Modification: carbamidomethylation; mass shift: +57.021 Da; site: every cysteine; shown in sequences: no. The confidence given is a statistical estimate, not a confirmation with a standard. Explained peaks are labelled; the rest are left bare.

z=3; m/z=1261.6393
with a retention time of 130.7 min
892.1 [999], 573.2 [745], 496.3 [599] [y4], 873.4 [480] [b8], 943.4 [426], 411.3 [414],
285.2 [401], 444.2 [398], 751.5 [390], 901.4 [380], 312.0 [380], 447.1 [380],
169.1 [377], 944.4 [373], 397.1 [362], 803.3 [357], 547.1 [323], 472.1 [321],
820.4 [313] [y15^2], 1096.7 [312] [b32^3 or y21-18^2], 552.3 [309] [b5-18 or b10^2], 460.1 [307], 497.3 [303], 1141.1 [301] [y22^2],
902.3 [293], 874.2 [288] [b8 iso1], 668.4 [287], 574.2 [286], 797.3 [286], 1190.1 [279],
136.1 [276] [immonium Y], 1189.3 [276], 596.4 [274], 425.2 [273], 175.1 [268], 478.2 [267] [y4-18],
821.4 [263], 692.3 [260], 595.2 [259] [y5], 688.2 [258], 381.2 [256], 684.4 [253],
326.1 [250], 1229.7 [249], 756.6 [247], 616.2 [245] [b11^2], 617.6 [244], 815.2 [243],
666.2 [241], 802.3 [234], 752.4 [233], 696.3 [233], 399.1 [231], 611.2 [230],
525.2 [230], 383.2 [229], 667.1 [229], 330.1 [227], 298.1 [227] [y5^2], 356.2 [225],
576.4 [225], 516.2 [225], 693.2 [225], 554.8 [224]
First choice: QQEALGM[Oxidation]VETKGLTAAIEAADAMVKSANVMLVGYEK
Reliability: tentative
Measured neutral mass: 3781.896 Da

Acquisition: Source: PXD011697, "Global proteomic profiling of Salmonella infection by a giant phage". Sampled organism(s): Salmonella phage SPN3US. Experimental condition: material: cells; medium: M9CA medium with glucose. Enzyme used for proteolysis: trypsin. The instrument in this experiment was Orbitrap Fusion Lumos. Fragments were measured at unit resolution, so match them within 0.5 m/z.